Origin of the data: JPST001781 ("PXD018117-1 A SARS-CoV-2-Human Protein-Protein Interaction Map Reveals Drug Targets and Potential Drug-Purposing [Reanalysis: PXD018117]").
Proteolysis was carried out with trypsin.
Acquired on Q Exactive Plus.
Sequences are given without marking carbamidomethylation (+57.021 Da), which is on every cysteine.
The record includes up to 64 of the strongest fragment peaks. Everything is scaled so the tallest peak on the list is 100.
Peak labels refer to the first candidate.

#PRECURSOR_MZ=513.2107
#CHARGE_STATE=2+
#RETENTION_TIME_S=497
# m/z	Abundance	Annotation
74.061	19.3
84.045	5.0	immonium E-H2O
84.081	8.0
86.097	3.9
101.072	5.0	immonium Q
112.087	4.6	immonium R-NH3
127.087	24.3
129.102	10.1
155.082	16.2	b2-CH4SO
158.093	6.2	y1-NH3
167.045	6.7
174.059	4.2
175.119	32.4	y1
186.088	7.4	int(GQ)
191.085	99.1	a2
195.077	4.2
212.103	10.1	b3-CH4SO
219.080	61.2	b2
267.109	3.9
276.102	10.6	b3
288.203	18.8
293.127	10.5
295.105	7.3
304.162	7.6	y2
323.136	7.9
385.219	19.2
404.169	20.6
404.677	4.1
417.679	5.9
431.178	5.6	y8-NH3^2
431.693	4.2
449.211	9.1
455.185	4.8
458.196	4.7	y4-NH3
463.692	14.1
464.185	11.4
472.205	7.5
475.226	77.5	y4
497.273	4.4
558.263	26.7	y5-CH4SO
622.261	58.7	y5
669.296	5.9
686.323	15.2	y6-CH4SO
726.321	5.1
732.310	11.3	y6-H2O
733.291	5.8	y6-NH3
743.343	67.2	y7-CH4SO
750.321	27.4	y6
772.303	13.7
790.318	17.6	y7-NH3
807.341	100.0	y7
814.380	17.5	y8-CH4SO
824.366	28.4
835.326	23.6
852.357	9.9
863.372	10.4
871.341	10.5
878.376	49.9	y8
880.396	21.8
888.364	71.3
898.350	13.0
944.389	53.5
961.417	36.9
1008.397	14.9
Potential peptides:
1. M[+15.9949]AGQM[+15.9949]GNER, probability 99%
Modifications: oxidation on M1 and oxidation on M5
Elemental formula: C37H64N14O16S2
Calculated monoisotopic mass: 1024.4066 Da
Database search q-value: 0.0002
Precursor neutral mass: 1024.407 Da